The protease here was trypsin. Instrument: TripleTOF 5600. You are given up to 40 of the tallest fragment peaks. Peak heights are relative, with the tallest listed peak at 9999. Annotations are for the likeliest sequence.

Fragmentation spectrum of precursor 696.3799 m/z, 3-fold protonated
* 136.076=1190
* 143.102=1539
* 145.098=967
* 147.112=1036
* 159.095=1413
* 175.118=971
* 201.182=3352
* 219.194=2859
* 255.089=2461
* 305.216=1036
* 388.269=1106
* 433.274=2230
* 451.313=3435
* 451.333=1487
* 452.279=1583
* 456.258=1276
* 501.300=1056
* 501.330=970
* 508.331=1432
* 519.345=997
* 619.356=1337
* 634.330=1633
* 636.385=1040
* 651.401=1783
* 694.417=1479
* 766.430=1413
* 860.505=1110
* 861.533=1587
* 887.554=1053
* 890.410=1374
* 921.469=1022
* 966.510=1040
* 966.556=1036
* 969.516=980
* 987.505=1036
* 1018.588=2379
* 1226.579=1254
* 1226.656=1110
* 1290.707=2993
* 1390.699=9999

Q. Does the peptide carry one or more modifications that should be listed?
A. Yes, it bears an iTRAQ 8-plex tag on the N-terminus and an iTRAQ 8-plex tag on K12.

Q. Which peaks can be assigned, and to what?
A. {"451.313": "y1 +K(itraq8)", "651.401": "y3 +AE", "861.533": "y5 +PL", "433.274": "b1 +(itraq8)-Q", "619.356": "b2 +W", "766.430": "b3 +F", "305.216": "tag ion"}

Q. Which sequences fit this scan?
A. (itraq8)-QWFVTMEPLAEK(itraq8) (very strong)